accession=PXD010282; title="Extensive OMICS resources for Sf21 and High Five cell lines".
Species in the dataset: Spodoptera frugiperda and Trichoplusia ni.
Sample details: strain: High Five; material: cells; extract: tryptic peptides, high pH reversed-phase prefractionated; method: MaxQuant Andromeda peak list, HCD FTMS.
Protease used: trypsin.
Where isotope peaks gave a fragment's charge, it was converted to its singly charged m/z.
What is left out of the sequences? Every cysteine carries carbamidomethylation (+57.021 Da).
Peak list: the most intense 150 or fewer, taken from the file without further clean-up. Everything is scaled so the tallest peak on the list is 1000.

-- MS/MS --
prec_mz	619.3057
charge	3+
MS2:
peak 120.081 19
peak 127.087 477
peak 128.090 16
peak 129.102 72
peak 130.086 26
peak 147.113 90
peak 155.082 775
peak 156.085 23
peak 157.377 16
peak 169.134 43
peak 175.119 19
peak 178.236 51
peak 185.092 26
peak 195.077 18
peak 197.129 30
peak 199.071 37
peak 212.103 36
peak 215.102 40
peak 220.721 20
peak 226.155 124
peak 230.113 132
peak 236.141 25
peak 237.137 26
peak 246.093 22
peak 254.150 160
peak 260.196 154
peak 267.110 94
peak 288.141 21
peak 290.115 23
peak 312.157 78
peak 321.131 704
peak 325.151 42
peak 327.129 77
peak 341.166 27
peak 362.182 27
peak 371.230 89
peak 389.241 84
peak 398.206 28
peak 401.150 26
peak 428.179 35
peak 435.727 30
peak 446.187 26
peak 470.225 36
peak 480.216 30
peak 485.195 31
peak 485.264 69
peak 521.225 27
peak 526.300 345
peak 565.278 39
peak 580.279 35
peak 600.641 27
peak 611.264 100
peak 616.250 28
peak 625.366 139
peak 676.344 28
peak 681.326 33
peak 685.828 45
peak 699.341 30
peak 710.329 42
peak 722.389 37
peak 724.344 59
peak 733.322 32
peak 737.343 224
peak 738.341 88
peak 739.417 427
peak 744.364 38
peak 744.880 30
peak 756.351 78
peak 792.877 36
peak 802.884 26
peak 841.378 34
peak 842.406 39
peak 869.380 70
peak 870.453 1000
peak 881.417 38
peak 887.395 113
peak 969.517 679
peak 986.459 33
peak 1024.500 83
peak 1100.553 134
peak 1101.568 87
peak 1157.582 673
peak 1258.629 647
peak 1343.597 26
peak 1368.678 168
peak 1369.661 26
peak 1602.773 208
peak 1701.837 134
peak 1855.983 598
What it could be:
1) GPVDTQTGMVMNVHELK [99%]
PTMs: none
Mass error: -0.8 ppm
Share of listed intensity explained: 73%
Bond coverage: 15 of 16
Organism: Trichoplusia ni
Observed mass: 1854.895 Da
Explained peaks: 147.113 y1, 260.196 y2, 389.241 y3, 526.300 y4, 625.366 y5, 739.417 y6, 870.453 y7, 435.727 y7²⁺, 969.517 y8, 485.264 y8²⁺, 1100.553 y9, 1157.582 y10, 1258.629 y11, 744.364 y13²⁺, 1602.773 y14, 1701.837 y15, 155.082 b2, 254.150 b3, 470.225 b5, 699.341 b7, 756.351 b8, 887.395 b9, 986.459 b10, 129.102 y1-H2O, 130.086 y1-NH3, 371.230 y3-H2O, 722.389 y6-NH3, 1368.678 y12-H2O, 1369.661 y12-NH3, 792.877 y14-H2O²⁺, 842.406 y15-H2O²⁺, 236.141 b3-H2O, 580.279 b6-H2O, 681.326 b7-H2O, 869.380 b9-H2O, 127.087 a2, 226.155 a3, 169.134 int PV-CO, 197.129 int PV, 212.103 int TQ-H2O, 215.102 int VD, 230.113 int TQ, 237.137 int VH, 246.093 int MN, 267.110 int HE, 290.115 int TGM, 312.157 int PVD, 446.187 int DTQT, 128.090 a2 M+1, 156.085 b2 M+1